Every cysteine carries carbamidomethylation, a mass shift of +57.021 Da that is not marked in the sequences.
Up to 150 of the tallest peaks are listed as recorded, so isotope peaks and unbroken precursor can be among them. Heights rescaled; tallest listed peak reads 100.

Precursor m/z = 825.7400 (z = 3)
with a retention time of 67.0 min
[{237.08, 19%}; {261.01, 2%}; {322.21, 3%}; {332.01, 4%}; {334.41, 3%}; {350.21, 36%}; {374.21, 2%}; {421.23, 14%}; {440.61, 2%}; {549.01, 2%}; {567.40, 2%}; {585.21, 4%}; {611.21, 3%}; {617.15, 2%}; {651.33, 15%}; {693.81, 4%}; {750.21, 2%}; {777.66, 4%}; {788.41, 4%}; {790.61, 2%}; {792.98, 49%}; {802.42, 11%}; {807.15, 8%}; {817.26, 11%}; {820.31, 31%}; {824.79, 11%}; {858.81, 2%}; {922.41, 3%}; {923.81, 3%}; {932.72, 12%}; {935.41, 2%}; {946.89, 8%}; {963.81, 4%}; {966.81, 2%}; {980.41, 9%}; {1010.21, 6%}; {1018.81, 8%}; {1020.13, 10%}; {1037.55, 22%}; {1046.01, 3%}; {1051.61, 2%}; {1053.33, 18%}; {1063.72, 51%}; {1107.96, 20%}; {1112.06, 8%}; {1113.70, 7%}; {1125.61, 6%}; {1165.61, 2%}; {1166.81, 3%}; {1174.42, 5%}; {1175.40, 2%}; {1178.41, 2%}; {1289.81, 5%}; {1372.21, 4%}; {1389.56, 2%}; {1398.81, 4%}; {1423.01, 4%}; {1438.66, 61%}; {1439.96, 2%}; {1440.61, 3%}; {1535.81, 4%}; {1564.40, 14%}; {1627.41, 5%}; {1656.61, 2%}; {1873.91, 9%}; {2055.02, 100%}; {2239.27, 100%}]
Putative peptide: VHIAPCIMDHCHYKEPIINK (confidence 90%)
Modifications: only the fixed ones; Theoretical neutral mass: 2474.2021 Da; Bonds covered: 10 of 19; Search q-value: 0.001; Precursor neutral mass: 2474.198 Da; Order not fixed by the main ion series: P5-M8, C11-E15, P16-I17, N19-K20
What each peak is: 2055.02: y16+ | 2239.27: y18+ | 1438.66: y11+ | 1063.72: y17++ | 792.98: y19+++ | 350.21: b3+ | 1037.55: b9+ | 1107.96: b18++ | 237.08: b2+ | 651.33: y10++ | 421.23: b4+ | 1873.91: b15-H2O+ | 946.89: b15++ | 1174.42: b10+ | 777.66: y12++ | 1535.81: y12-H2O+ | 922.41: b8+ | 322.21: a3+ | 1051.61: b17++ | 261.01: y2+ | 374.21: y3+ | 1175.40: b10+ 13C

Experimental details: Origin (species): Desulfonema magnum str. Montpellier. Sample conditions: material: cells; medium: succinate; extract: whole-cell lysate, in-solution tryptic digest (shotgun). The digesting enzyme was trypsin. The peptides were measured on Bruker Daltonics amaZon series. Low-resolution MS/MS; allow 0.5 m/z on fragment masses.